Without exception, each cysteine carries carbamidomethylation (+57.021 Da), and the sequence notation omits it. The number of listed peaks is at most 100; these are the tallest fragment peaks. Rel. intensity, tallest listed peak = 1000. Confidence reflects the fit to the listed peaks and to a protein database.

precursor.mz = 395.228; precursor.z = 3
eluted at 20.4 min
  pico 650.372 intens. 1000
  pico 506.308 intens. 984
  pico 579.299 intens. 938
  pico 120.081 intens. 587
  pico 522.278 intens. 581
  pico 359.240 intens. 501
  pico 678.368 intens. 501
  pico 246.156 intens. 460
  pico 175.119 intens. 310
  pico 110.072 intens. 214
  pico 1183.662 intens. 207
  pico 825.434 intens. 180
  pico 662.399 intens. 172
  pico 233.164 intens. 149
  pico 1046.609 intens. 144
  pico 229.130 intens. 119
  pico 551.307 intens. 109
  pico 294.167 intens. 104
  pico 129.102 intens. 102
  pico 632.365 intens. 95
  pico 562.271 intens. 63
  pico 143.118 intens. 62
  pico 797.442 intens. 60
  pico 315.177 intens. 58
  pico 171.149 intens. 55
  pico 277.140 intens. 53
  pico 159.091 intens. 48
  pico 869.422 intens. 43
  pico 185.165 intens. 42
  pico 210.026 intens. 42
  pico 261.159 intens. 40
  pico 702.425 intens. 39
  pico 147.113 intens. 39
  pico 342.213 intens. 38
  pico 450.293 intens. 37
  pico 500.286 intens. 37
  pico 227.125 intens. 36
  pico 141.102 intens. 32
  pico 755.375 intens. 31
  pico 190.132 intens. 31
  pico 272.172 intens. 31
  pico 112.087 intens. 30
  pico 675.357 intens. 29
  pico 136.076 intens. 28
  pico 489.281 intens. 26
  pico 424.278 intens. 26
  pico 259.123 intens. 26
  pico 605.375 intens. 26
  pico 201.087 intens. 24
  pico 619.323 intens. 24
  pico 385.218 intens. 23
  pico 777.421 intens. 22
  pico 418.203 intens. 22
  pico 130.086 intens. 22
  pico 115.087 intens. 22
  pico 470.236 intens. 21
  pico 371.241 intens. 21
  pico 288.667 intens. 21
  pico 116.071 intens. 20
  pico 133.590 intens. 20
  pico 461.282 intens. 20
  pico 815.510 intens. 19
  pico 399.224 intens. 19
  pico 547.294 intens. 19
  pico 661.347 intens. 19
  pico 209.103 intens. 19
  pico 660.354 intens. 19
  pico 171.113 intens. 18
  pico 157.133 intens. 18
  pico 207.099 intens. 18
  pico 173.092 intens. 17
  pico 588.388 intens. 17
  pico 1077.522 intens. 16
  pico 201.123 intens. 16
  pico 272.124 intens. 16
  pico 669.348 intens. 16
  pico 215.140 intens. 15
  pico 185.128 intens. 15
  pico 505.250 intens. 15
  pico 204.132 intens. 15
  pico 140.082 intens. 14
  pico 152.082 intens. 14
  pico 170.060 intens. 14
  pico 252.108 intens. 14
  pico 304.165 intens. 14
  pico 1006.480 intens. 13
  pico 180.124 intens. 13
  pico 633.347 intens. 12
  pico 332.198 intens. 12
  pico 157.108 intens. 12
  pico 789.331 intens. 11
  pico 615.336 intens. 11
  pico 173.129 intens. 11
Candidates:
1. HRLDGVFIAR - very strong
Theoretical neutral mass: 1182.6622 Da | Bonds covered: 9 of 9 | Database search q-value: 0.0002 | Source protein: rRNA 2'-O-methyltransferase fibrillarin (ACA1_025690, L8GIQ2) | Observed mass: 1182.662 Da | Residues the ladder does not order: none
Annotated peaks: 110.07 imm(H) | 112.09 imm(R-NH3) | 120.08 imm(F) | 157.11 y1-H2O | 157.13 internal-IA-CO | 175.12 y1 | 180.12 y3^2 | 185.13 internal-IA | 204.13 b3^2 | 229.13 y2-NH3 | 233.16 internal-FI-CO | 246.16 y2 | 261.16 internal-FI | 272.12 internal-DGV | 277.14 b2-NH3 | 294.17 b2 | 304.17 internal-GVF | 332.20 internal-FIA | 342.21 y3-NH3 | 359.24 y3 | 385.22 internal-RLD | 489.28 y4-NH3 | 505.25 b4-NH3 | 506.31 y4 | 522.28 b4 | 551.31 a5 | 562.27 b5-NH3 | 579.30 b5 | 605.38 y5 | 650.37 a6 | 660.35 b6-H2O | 661.35 b6-NH3 | 662.40 y6 | 678.37 b6 | 777.42 y7 | 797.44 a7 | 825.43 b7 | 1046.61 y9 | 1183.66 prec

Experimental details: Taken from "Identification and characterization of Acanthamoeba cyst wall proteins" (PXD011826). The sample analysed here came from Acanthamoeba castellanii str. Neff. enzyme=trypsin.